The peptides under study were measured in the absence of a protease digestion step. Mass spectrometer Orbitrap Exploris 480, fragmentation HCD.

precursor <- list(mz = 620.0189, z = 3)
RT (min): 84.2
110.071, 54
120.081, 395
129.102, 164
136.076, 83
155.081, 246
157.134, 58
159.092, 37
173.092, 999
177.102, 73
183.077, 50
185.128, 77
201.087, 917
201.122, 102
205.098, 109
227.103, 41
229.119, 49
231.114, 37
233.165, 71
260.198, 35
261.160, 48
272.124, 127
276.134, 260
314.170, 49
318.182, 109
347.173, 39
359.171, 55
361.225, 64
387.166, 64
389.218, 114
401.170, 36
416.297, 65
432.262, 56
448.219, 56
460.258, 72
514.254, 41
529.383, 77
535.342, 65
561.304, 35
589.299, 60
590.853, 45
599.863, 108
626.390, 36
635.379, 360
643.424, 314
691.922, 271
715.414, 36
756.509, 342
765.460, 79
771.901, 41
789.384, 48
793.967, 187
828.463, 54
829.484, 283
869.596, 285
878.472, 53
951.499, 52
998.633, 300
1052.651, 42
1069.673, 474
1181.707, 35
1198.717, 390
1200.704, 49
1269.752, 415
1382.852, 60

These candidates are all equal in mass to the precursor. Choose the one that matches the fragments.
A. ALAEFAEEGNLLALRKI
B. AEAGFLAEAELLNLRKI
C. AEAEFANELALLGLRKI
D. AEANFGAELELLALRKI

B
Count the b and y ions that match: 4 for A, 22 for B, 8 for C and 7 for D.

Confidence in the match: firm, 99%
Interpreted peaks: 173.092 -> a2 | 201.087 -> b2 | 1069.673 -> y9 | 1269.752 -> y11 | 120.081 -> imm. F | 1198.717 -> y10 | 635.379 -> y11(2+) | 756.509 -> y6 | 643.424 -> y5 | 998.633 -> y8 | 869.596 -> y7 | 829.484 -> y15(2+) | 691.922 -> y12(2+) | 276.134 -> internal-AGF | 793.967 -> y14(2+) | 272.124 -> b3 | 389.218 -> internal-AGFL | 318.182 -> internal-GFL | 205.098 -> internal-GF | 599.863 -> y10(2+) | 765.460 -> y13(2+) | 529.383 -> y4 | 185.128 -> internal-LA | 177.102 -> internal-GF-CO | 233.165 -> internal-FL-CO | 535.342 -> y9(2+) | 416.297 -> y3 | 589.299 -> b6 | 1382.852 -> y12 | 157.134 -> internal-LA-CO | 183.077 -> b2-H2O | 314.170 -> internal-LAE | 789.384 -> b8 | 261.160 -> internal-FL | 590.853 -> y10-H2O(2+) | 1052.651 -> y9-NH3 | 561.304 -> a6 | 260.198 -> y2